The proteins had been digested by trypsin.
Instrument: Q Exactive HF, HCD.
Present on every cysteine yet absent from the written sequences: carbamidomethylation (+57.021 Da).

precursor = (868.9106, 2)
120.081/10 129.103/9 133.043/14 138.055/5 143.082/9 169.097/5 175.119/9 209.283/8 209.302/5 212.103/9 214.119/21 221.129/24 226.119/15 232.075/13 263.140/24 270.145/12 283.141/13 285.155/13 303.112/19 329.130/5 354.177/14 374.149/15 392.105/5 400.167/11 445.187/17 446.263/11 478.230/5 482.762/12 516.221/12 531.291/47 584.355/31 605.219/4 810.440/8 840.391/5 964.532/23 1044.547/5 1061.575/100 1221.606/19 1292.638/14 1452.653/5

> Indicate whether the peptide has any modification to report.
No, none to report.

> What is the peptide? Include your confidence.
AAAACACPPGPEPGLAAR
Match confidence: 99%
Next best: none

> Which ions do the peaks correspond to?
- imm C(cam), 133.043
- b_2, 143.082
- y_1, 175.119
- b_3, 214.119
- AC internal, 232.075
- b_4, 285.155
- AAC internal, 303.112
- ACP internal, 329.130
- AAAC internal, 374.149
- CAC internal, 392.105
- b_5, 445.187
- PPGPE internal, 478.230
- y_10(2+), 482.762
- b_6, 516.221
- y_11(2+), 531.291
- y_6, 584.355
- y_8, 810.440
- y_10, 964.532
- y_11-17, 1044.547
- y_11, 1061.575
- y_12, 1221.606
- y_13, 1292.638
- y_14, 1452.653

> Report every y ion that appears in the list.
y1, y6, y8, y10, y11, y12, y13 and y14.

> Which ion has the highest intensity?
Identity of m/z 1061.575: y_11 - the last 11 residues (PPGPEPGLAAR), charge 1+.